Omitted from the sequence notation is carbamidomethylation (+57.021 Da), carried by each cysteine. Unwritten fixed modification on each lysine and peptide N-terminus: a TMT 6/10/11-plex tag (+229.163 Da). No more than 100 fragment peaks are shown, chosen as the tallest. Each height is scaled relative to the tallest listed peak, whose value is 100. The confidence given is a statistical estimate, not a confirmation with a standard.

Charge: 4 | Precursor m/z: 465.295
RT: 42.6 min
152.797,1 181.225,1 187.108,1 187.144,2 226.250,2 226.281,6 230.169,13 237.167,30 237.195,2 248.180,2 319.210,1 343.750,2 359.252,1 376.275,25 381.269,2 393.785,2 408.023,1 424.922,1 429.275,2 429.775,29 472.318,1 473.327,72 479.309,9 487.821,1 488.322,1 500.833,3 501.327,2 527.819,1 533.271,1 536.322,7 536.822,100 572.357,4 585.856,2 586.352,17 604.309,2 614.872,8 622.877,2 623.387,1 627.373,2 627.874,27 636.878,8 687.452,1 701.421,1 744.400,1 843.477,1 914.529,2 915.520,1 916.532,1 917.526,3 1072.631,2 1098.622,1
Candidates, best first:
1. VKGDVDVTLPK [strong]
Modified residues: only the fixed ones
Formula: C76[13C]12H151N16[15N]3O23
Share of listed intensity explained: 81%
Cleavages seen: 8 of 10
Protein's organism: Homo sapiens
Measured neutral mass: 1857.151 Da
Fragment assignments:
y1+	376.28
y2+	473.33
y2++	237.17
y4+	687.45
b2++	343.75
b4++	429.78
b5++	479.31
b6+	1072.63
b6++	536.82
b7++	586.35
b8++	636.88
y8-NH3+	1098.62
b6-H2O++	527.82
b8-H2O++	627.87
cleaved tag	230.17

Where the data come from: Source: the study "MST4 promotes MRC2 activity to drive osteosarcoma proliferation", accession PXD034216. Organism of origin: Homo sapiens. Sample details: strain: SaOS-2; material: osteosarcoma cells; tmt mix: MST4 overexpression and empty vector control, three replicates each. Proteolysis was carried out with trypsin. Spectra from Orbitrap Fusion, fragmentation method HCD.